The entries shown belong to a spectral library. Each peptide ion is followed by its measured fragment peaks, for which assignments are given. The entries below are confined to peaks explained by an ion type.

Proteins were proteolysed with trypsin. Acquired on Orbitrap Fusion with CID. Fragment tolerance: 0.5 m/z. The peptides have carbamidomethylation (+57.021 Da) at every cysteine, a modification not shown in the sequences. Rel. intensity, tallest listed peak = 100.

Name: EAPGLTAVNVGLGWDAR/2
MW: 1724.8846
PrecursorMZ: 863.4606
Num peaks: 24
361.20 13 y3
547.38 7 y4
569.21 9 b6
604.23 48 y5
605.37 12 y5 isotope
622.27 7 b7-H2O
717.38 12 y6
721.38 20 b8-H2O
739.48 25 b8
763.37 100 y15 2+
774.50 70 y7
775.43 26 y7 isotope
934.62 24 b10-H2O
935.69 18 b10-H2O isotope
952.48 11 b10
987.54 28 y9
991.65 14 b11-H2O
1086.57 15 y10
1122.83 15 b12
1157.63 21 y11
1158.61 11 y11 isotope
1258.64 27 y12
1259.52 8 y12 isotope
1371.78 6 y13
Match confidence: secure